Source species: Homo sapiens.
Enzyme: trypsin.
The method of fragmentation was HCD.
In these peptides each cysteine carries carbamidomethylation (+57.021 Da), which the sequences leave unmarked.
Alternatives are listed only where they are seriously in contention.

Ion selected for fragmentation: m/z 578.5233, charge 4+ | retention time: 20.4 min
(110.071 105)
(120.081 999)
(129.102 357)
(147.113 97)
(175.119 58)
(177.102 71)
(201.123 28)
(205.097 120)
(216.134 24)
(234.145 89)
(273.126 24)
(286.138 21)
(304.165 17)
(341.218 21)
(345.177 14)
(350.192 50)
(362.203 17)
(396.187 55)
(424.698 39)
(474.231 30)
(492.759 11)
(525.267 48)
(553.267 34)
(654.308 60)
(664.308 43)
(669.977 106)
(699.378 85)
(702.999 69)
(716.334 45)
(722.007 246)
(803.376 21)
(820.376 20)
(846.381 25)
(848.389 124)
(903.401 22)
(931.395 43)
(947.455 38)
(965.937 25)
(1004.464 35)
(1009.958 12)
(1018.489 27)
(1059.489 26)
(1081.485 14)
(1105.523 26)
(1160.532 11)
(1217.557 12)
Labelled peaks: 147.11 (y1), 234.15 (y2), 362.20 (y3), 525.27 (y4), 654.31 (y5), 396.19 (y6 2+), 848.39 (y7), 424.70 (y7 2+), 947.46 (y8), 474.23 (y8 2+), 1018.49 (y9), 1105.52 (y10), 553.27 (y10 2+), 1004.46 (y17 2+), 669.98 (y17 3+), 703.00 (y18 3+), 722.01 (y19 3+), 205.10 (b2), 304.17 (b3), 129.10 (y1-H2O), 216.13 (y2-H2O), 345.18 (y3-NH3), 177.10 (a2), 286.14 (int(GVE)), 110.07 (imm H), 120.08 (imm F)
Best hit: FGVEQDRMDKSAVGHEYQSK [99%]
Theoretical neutral mass: 2310.0699 Da
Error: -2.5 ppm
Cleavages seen: 13 of 19
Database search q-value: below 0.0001
Protein match: Src substrate cortactin (CTTN, Q14247)
Measured neutral mass: 2310.064 Da
Order taken from the database: E4-K10